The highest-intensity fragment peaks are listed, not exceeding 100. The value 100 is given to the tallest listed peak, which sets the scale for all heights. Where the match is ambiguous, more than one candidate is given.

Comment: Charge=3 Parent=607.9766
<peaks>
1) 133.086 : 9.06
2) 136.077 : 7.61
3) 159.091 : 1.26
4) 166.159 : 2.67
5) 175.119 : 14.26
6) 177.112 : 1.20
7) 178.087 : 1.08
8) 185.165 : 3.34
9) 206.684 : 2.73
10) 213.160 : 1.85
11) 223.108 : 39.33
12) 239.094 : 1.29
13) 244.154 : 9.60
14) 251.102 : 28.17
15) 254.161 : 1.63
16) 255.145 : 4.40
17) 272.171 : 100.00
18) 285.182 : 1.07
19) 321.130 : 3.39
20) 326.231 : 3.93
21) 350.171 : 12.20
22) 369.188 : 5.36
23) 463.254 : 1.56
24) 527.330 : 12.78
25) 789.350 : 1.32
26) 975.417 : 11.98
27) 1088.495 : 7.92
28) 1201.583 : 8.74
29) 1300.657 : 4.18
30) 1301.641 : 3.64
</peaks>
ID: SYVLLGETFGDRPDPR 90%
Modifications: none; Monoisotopic mass: 1820.9057 Da; Error: +1.2 ppm; Bond coverage: 5 of 15; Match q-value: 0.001; Source protein: Proteasome assembly chaperone family protein (PF0015, Q8U4Q9); Organism: Pyrococcus furiosus; Neutral mass: 1820.908 Da; Order not fixed by the main ion series: S1-Y2, L5-D14
Ions assigned: 136.077 = Y immonium, 175.119 = y1, 185.165 = internal VL-28, 213.160 = internal VL, 223.108 = a2, 251.102 = b2, 254.161 = y2-18, 255.145 = y2-17, 272.171 = y2, 350.171 = b3, 369.188 = y3-18, 463.254 = b4

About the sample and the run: The sample material stems from Pyrococcus furiosus. Conditions of this sample: strain: HisOnly; material: His-tag affinity eluate from cell lysate; genotype: plasmid expressing 6xHis-tag only; treatment: pulldown bait: His-tag only (control); time: 12 hours growth; medium: half-strength SME with yeast extract, peptone, pyruvate; setting: 95 °C, anaerobic. Proteins were proteolysed with trypsin. Run on Q Exactive HF.